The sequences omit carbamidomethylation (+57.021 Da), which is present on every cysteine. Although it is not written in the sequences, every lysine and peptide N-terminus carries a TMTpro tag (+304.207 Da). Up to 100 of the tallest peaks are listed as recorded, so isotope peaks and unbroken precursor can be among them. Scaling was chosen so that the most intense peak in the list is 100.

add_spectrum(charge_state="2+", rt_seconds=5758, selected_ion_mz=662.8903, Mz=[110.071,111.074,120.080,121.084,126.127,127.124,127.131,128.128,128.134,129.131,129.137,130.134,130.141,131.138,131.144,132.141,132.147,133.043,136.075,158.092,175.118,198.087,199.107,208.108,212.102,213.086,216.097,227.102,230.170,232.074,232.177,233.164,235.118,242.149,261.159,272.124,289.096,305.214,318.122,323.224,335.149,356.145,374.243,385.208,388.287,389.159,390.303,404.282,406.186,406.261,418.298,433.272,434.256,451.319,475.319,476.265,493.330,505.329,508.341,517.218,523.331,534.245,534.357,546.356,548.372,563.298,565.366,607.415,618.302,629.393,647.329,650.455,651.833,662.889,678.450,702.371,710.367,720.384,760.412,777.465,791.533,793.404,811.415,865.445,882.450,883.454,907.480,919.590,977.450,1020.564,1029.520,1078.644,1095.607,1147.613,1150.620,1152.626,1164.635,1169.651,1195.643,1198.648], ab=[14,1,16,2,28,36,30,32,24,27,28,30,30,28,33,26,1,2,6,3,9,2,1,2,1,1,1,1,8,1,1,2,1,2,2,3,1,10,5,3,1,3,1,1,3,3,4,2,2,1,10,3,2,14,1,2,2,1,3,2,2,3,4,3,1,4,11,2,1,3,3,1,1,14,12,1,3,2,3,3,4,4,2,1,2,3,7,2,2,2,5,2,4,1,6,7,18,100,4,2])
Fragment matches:
m/z 175.118: y1 +R
m/z 335.149: y2 +C
m/z 406.186: y3 +A
m/z 534.245: y4 +Q
m/z 647.329: y5 +I
m/z 760.412: y6 +I
m/z 907.480: y7 +F
m/z 418.298: b1 +L
m/z 565.366: b2 +F
m/z 678.450: b3 +I
m/z 791.533: b4 +I
m/z 919.590: b5 +Q
m/z 158.092: y1-NH3
m/z 318.122: y2-NH3
m/z 389.159: y3-NH3
m/z 517.218: y4-NH3
m/z 390.303: a1
m/z 650.455: a3
m/z 662.889: precursor++
m/z 374.243: int FII
m/z 120.080: F immonium
m/z 133.043: C(cam) immonium
m/z 305.214: cleaved tag
m/z 126.127: reporter
m/z 127.124: reporter
m/z 127.131: reporter
m/z 128.128: reporter
m/z 128.134: reporter
m/z 129.131: reporter
m/z 129.137: reporter
m/z 130.134: reporter
m/z 130.141: reporter
m/z 131.138: reporter
m/z 131.144: reporter
m/z 132.141: reporter
m/z 132.147: reporter
m/z 121.084: F immonium isotope
Rank 1: LFIIQACR (moderate, 75%) or IFIIQACR (very weak, 25%)
Leucine and isoleucine cannot be told apart here.
Observed mass: 1323.766 Da

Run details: Sampled organism(s): Mus musculus. Sample conditions: material: chondrocytes; extract: total protein (unenriched); fraction: 12. Cleaved with trypsin. Acquisition was done on Orbitrap Fusion Lumos.